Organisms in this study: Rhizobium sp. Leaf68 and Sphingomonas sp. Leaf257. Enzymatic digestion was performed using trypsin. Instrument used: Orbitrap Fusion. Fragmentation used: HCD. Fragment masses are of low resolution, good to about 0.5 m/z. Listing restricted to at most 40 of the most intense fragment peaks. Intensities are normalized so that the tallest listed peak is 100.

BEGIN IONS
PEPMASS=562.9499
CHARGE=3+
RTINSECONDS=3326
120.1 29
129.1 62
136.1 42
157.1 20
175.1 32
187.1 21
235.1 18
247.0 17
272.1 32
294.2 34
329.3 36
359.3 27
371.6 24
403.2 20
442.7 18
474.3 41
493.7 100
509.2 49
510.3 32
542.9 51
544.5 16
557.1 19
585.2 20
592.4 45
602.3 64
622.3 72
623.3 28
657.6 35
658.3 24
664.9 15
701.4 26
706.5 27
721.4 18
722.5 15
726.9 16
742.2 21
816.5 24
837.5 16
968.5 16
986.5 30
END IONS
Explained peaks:
175.1 → y1+ +R
359.3 → y3+ +LA
474.3 → y4+ +D
602.3 → y5+ +Q
701.4 → y6+ +V
816.5 → y7+ +D
294.2 → b2+ +HR
742.2 → b6+
371.6 → b6++
986.5 → b8+ +ED
493.7 → b8++
664.9 → b11++ +VQD
721.4 → b12++ +L
157.1 → y1-H2O+
585.2 → y5-NH3+
557.1 → parent-H2O+++
120.1 → imm(F)
Possible peptides:
* HRPFFGEDVQDLAR	almost certain
Molecular formula: C75H111N23O22; Calculated mass: 1685.8274 Da; Error: +0.3 ppm; Matched intensity: 43%; Backbone bonds with an ion: 9 of 13; Observed mass: 1685.828 Da; Stretches of unproven order: H1-R2, P3-G6